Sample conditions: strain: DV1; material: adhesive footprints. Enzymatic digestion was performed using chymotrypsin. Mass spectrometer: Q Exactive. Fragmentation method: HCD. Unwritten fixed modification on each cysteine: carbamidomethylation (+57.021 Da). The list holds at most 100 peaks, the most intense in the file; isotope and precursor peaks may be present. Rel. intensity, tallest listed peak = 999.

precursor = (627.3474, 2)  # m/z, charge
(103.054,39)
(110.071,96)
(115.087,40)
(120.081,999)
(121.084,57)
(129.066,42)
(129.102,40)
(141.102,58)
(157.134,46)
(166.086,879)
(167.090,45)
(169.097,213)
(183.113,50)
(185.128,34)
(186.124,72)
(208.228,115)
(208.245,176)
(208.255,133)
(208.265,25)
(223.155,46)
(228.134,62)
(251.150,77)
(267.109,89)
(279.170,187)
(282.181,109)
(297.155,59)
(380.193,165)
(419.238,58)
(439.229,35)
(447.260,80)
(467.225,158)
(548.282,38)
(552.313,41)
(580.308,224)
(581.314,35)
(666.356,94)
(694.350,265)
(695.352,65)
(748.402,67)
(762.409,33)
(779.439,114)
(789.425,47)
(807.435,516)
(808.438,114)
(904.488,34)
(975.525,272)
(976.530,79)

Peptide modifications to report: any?
No, nothing to report.

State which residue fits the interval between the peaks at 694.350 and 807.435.
A difference of 113.085 is observed; it matches leucine or isoleucine (L/I), residue mass 113.084.

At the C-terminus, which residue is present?
It is phenylalanine (F).

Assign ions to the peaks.
ion	m/z
immonium F	120.081
y_1	166.086
b_8	807.435
b_10	975.525
b_7	694.350
internal PA	169.097
y_2	279.170
internal IEH	380.193
internal SIEH	467.225
a_8	779.439
b_8+i	808.438
internal IPA	282.181
immonium H	110.071
a_7	666.356
internal EH	267.109
y_4	447.260
b_10+i	976.530
internal HI	251.150
b_7+i	695.352
b_3	228.134
b_4-H2O	297.155
internal HIPA	419.238
internal PA-CO	141.102
immonium F+i	121.084
b_8-H2O	789.425
internal AI-CO	157.134
internal HI-CO	223.155
y_1+i	167.090
b_2	129.066
internal AI	185.128
b_9	904.488

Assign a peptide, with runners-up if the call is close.
AGVSIEHIPAIF
ID confidence: 0.99